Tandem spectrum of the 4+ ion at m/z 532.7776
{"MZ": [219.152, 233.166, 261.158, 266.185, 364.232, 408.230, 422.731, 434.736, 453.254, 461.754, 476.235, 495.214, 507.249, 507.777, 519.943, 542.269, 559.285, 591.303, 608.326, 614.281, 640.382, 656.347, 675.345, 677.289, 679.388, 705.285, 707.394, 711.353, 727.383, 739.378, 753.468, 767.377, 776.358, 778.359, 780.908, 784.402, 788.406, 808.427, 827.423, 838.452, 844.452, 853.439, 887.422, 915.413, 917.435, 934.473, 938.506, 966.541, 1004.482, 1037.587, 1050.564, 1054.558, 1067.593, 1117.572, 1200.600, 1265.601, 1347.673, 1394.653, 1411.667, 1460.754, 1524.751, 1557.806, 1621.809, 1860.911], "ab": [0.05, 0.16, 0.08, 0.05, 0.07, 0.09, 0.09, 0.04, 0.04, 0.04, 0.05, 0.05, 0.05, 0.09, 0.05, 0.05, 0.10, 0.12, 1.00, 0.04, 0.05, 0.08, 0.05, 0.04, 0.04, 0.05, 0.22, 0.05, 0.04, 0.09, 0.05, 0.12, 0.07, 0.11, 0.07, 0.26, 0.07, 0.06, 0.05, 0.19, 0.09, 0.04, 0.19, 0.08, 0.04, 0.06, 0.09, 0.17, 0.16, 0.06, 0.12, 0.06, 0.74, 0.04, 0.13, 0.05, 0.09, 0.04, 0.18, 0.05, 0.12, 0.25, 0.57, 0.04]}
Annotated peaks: {"y5": 608.326, "y6 +V": 707.394, "y7 +H": 844.452, "y7 2+": 422.731, "y8 +C(+57.02)": 1004.482, "y9 +L": 1117.572, "y9 2+": 559.285, "y11 +FM(+15.99)": 1411.667, "y12 +L": 1524.751, "y13 +P": 1621.809, "y15 2+ +FV": 934.473, "b2 +FL": 261.158, "b3 +F": 408.230, "b11 2+": 711.353, "y5-NH3": 591.303, "y7-NH3": 827.423, "y10-CH4SO": 1200.600, "y11-CH4SO": 1347.673, "y11-NH3": 1394.653, "y12-CH4SO": 1460.754, "y13-CH4SO": 1557.806, "a2": 233.166, "int. PLFM(+15.99)LC(+57.02)": 778.359}
Peptide: FLFVPLFM(+15.99)LC(+57.02)HVPQHAR - confident, 99%
PTMs: oxidation on M8 and carbamidomethylation on C10
Chemical formula: C101H150N26O21S2
Calculated mass: 2127.0910 Da
Error: -4.6 ppm
Explained intensity: 51%
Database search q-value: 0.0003
Protein's organism: Mus musculus

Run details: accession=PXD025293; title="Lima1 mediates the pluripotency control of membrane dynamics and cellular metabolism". Organism: Mus musculus. enzyme=trypsin. The measurements were made on timsTOF Pro. Peaks come from MaxQuant's processed lists, in which most multiply charged fragments are given as 1+.